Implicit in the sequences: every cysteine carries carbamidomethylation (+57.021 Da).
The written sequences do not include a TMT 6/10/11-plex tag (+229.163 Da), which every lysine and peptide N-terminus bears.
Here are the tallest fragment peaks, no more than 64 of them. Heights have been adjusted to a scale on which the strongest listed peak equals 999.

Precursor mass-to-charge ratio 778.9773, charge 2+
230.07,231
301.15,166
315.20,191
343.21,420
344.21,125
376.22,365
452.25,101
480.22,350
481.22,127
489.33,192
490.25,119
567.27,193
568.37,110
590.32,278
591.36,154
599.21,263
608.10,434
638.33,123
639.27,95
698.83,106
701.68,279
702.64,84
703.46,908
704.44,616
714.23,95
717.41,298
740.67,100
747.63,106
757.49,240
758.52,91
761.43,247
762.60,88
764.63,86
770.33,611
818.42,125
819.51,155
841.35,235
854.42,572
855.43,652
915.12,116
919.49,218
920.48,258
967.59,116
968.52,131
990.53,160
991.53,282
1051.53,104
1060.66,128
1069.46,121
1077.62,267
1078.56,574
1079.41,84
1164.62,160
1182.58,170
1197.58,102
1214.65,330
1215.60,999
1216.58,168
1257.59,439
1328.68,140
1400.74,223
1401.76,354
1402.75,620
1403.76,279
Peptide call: IHSATDLTLK (99%)
Mass error: +3.9 ppm; Explained intensity: 38%; From protein: Heat shock 70 kDa protein 12B (HSPA12B, Q96MM6); Protein positions: 147-156; Organism: Homo sapiens; Neutral mass: 1555.940 Da
Annotated peaks:
376.22 → y1
489.33 → y2
590.32 → y3
703.46 → y4
818.42 → y5
919.49 → y6
990.53 → y7
1077.62 → y8
1214.65 → y9
608.10 → y9 2+
343.21 → b1
480.22 → b2
567.27 → b3
638.33 → b4
854.42 → b6
967.59 → b7
1197.58 → y9-NH3
315.20 → a1
452.25 → a2
770.33 → parent-H2O 2+
481.22 → b2 isotope

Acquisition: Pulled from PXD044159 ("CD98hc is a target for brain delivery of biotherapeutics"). Sample species: Homo sapiens. For digestion, trypsin was used. Spectra were acquired by CID fragmentation; the instrument was Orbitrap Fusion. Fragment tolerance: 0.5 m/z.